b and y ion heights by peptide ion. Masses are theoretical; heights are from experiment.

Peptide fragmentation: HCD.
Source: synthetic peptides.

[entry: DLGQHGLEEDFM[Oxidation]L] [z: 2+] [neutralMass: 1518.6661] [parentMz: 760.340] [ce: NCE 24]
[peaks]
132.102 = 60 "y1"
229.118 = 130 "b2"
279.137 = 999 "y2"
286.140 = 90 "b3"
426.206 = 240 "y3"
541.233 = 70 "y4"
547.741 = 350 "b10(2+)"
551.257 = 70 "b5"
608.279 = 30 "b6"
621.275 = 689 "b11(2+)"
646.285 = 100 "y11(2+)"
670.275 = 50 "y5"
694.793 = 989 "b12(2+)"
721.363 = 210 "b7"
799.318 = 40 "y6"
850.405 = 310 "b8"
979.448 = 290 "b9"
1094.475 = 500 "b10"
1241.543 = 589 "b11"
1388.579 = 70 "b12"

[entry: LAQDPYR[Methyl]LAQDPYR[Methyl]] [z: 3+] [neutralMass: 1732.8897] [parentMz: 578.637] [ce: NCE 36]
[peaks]
185.128 = 120 "b2"
189.135 = 150 "y1"
225.129 = 10 "y3(2+)"
313.187 = 20 "b3"
352.198 = 10 "y2"
428.214 = 20 "b4"
429.727 = 20 "b7(2+)"
449.251 = 999 "y3"
523.791 = 10 "y8(2+)"
564.278 = 40 "y4"
605.322 = 10 "y9(2+)"
653.849 = 899 "y10(2+)"
692.336 = 50 "y5"
711.362 = 100 "y11(2+)"
763.373 = 50 "y6"
775.392 = 180 "y12(2+)"
810.910 = 200 "y13(2+)"
858.447 = 470 "b7"
876.457 = 50 "y7"

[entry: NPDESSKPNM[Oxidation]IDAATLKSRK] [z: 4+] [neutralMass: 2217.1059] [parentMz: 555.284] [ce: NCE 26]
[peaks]
147.113 = 182 "y1"
212.103 = 272 "b2"
390.246 = 182 "y3"
437.777 = 182 "y8(2+)"
487.601 = 454 "y13(3+)"
495.291 = 272 "y9(2+)"
530.299 = 272 "y14(3+)"
551.833 = 182 "y10(2+)"
559.310 = 908 "y15(3+)"
588.321 = 999 "y16(3+)"
631.335 = 636 "y17(3+)"
669.677 = 999 "y18(3+)"
702.028 = 182 "y19(3+)"
730.898 = 363 "y13(2+)"

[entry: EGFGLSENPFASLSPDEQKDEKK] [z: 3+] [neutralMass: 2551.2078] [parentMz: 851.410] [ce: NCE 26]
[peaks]
147.113 = 20 "y1"
187.071 = 110 "b2"
275.208 = 50 "y2"
334.140 = 40 "b3"
391.161 = 60 "b4"
404.250 = 40 "y3"
452.740 = 10 "y7(2+)"
504.245 = 60 "b5"
519.277 = 30 "y4"
558.780 = 100 "y9(2+)"
591.277 = 10 "b6"
602.296 = 90 "y10(2+)"
647.372 = 10 "y5"
658.838 = 20 "y11(2+)"
702.354 = 90 "y12(2+)"
720.320 = 10 "b7"
737.873 = 50 "y13(2+)"
775.431 = 10 "y6"
811.407 = 30 "y14(2+)"
834.363 = 30 "b8"
859.933 = 440 "y15(2+)"
904.473 = 30 "y7"
916.955 = 260 "y16(2+)"
981.476 = 240 "y17(2+)"
1017.476 = 20 "b19(2+)"
1024.992 = 999 "y18(2+)"
1081.534 = 170 "y19(2+)"
1110.045 = 360 "y20(2+)"
1116.553 = 120 "y9"
1183.579 = 40 "y21(2+)"
1203.585 = 100 "y10"
1316.669 = 30 "y11"
1403.701 = 50 "y12"
1474.738 = 20 "y13"

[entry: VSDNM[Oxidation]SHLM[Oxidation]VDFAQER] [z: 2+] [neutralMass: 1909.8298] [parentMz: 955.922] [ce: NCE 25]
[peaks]
175.119 = 222 "y1"
432.220 = 111 "y3"
503.257 = 222 "y4"
650.326 = 999 "y5"
765.353 = 444 "y6"
787.304 = 333 "b7"
805.359 = 555 "y13(2+)"
862.872 = 222 "y14(2+)"
864.421 = 333 "y7"
900.388 = 444 "b8"
906.388 = 222 "y15(2+)"
1011.456 = 444 "y8"
1047.423 = 111 "b9"
1124.541 = 333 "y9"
1146.492 = 222 "b10"
1261.519 = 333 "b11"
1348.631 = 222 "y11"

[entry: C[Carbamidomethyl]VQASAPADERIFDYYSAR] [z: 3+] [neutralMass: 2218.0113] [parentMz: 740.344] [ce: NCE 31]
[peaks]
175.119 = 100 "y1"
260.106 = 500 "b2"
388.165 = 360 "b3"
459.202 = 70 "b4"
496.251 = 20 "y4"
595.801 = 90 "y9(2+)"
659.315 = 529 "y5"
660.323 = 999 "y10(2+)"
717.836 = 30 "y11(2+)"
753.355 = 30 "y12(2+)"
774.342 = 30 "y6"
801.881 = 569 "y13(2+)"
837.400 = 280 "y14(2+)"
880.916 = 769 "y15(2+)"
916.434 = 899 "y16(2+)"
921.410 = 50 "y7"
980.463 = 959 "y17(2+)"
1029.998 = 50 "y18(2+)"
1034.494 = 40 "y8"
1319.638 = 10 "y10"

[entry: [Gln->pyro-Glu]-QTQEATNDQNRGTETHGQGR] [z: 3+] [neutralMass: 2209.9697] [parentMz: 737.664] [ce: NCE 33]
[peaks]
175.119 = 30 "y1"
213.087 = 110 "b2"
232.140 = 30 "y2"
277.643 = 80 "y5(2+)"
328.167 = 80 "y6(2+)"
341.146 = 380 "b3"
360.199 = 20 "y3"
417.220 = 190 "y4"
470.188 = 410 "b4"
471.723 = 10 "y9(2+)"
541.225 = 80 "b5"
549.774 = 50 "y10(2+)"
554.279 = 100 "y5"
606.795 = 100 "y11(2+)"
642.273 = 40 "b6"
670.824 = 400 "y12(2+)"
714.311 = 20 "b13(2+)"
728.338 = 250 "y13(2+)"
784.370 = 50 "y7"
785.359 = 539 "y14(2+)"
835.883 = 999 "y15(2+)"
871.402 = 799 "y16(2+)"
885.417 = 10 "y8"
935.923 = 360 "y17(2+)"
942.439 = 50 "y9"

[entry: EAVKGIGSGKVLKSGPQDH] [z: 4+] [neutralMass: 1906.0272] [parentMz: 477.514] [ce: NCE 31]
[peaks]
156.077 = 999 "y1"
201.087 = 370 "b2"
248.611 = 173 "y4(2+)"
271.104 = 111 "y2"
277.122 = 49 "y5(2+)"
300.155 = 25 "b3"
320.638 = 74 "y6(2+)"
370.208 = 25 "y10(3+)"
384.685 = 99 "y7(2+)"
389.216 = 49 "y11(3+)"
399.162 = 37 "y3"
418.226 = 49 "y12(3+)"
437.233 = 111 "y13(3+)"
441.227 = 99 "y8(2+)"
452.273 = 12 "b14(3+)"
464.267 = 49 "b10(2+)"
474.928 = 25 "y14(3+)"
490.762 = 197 "y9(2+)"
493.935 = 185 "y15(3+)"
496.215 = 148 "y4"
513.801 = 25 "b11(2+)"
536.634 = 382 "y16(3+)"
546.318 = 37 "b17(3+)"
553.237 = 160 "y5"
554.809 = 37 "y10(2+)"
569.656 = 222 "y17(3+)"
570.343 = 99 "b12(2+)"
583.320 = 86 "y11(2+)"
584.660 = 62 "b18(3+)"
593.336 = 37 "y18(3+)"
626.836 = 49 "y12(2+)"
634.390 = 25 "b13(2+)"
640.269 = 308 "y6"
655.347 = 284 "y13(2+)"
711.889 = 25 "y14(2+)"
740.399 = 234 "y15(2+)"
768.363 = 86 "y7"
881.448 = 49 "y8"
980.516 = 25 "y9"

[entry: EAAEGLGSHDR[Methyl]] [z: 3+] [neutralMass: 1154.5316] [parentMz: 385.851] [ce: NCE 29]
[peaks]
189.135 = 220 "y1"
201.087 = 260 "b2"
221.114 = 160 "y3(2+)"
264.630 = 130 "y4(2+)"
293.141 = 519 "y5(2+)"
304.162 = 130 "y2"
349.683 = 200 "y6(2+)"
378.193 = 639 "y7(2+)"
441.220 = 210 "y3"
442.715 = 140 "y8(2+)"
478.233 = 170 "y9(2+)"
528.253 = 200 "y4"
585.274 = 999 "y5"
698.358 = 60 "y6"
755.379 = 230 "y7"
884.422 = 20 "y8"

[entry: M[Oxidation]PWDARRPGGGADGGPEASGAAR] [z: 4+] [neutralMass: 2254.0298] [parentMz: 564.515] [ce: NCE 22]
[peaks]
231.127 = 70 "y5(2+)"
246.156 = 20 "y2"
266.646 = 50 "y6(2+)"
317.193 = 50 "y3"
374.215 = 380 "y4"
379.693 = 250 "y8(2+)"
408.204 = 20 "y9(2+)"
461.247 = 569 "y5"
499.893 = 100 "b15(3+)"
532.284 = 390 "y6"
546.202 = 20 "b4"
570.619 = 30 "y19(3+)"
575.258 = 689 "b17(3+)"
598.937 = 280 "b18(3+)"
599.283 = 240 "b11(2+)"
627.948 = 80 "b19(3+)"
646.955 = 20 "b20(3+)"
661.326 = 140 "y7"
692.315 = 50 "b13(2+)"
720.826 = 60 "b14(2+)"
749.336 = 999 "b15(2+)"
758.379 = 20 "y8"
862.384 = 410 "b17(2+)"
897.902 = 130 "b18(2+)"

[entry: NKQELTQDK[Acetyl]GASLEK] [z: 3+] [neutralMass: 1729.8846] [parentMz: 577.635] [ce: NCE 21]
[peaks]
147.113 = 150 "y1"
243.145 = 50 "b2"
276.155 = 110 "y2"
307.169 = 40 "b5(2+)"
357.693 = 140 "b6(2+)"
371.204 = 70 "b3"
387.721 = 80 "y7(2+)"
421.722 = 60 "b7(2+)"
445.235 = 190 "y8(2+)"
476.271 = 230 "y4"
479.235 = 60 "b8(2+)"
500.246 = 310 "b4"
509.264 = 350 "y9(2+)"
559.788 = 649 "y10(2+)"
564.288 = 230 "b9(2+)"
604.330 = 999 "y6"
613.330 = 480 "b5"
616.330 = 50 "y11(2+)"
628.318 = 210 "b11(2+)"
671.833 = 60 "b12(2+)"
714.378 = 220 "b6"
744.881 = 170 "y13(2+)"
774.436 = 210 "y7"
792.897 = 60 "b14(2+)"
889.463 = 609 "y8"
1017.521 = 140 "y9"

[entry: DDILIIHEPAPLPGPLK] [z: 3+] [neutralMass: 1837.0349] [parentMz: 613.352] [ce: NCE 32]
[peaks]
147.113 = 40 "y1"
231.061 = 290 "b2"
256.166 = 30 "y5(2+)"
344.145 = 400 "b3"
357.250 = 80 "y3"
361.234 = 80 "y7(2+)"
414.271 = 70 "y4"
445.279 = 10 "y9(2+)"
457.229 = 130 "b4"
511.324 = 999 "y5"
570.313 = 60 "b5"
578.330 = 310 "y11(2+)"
624.408 = 50 "y6"
634.872 = 130 "y12(2+)"
683.397 = 20 "b6"
691.414 = 140 "y13(2+)"
721.461 = 450 "y7"
747.956 = 330 "y14(2+)"
792.498 = 50 "y8"
804.498 = 70 "y15(2+)"
820.456 = 30 "b7"
889.551 = 789 "y9"
949.499 = 110 "b8"
1018.593 = 190 "y10"
1117.589 = 80 "b10"
1155.652 = 100 "y11"
1268.736 = 30 "y12"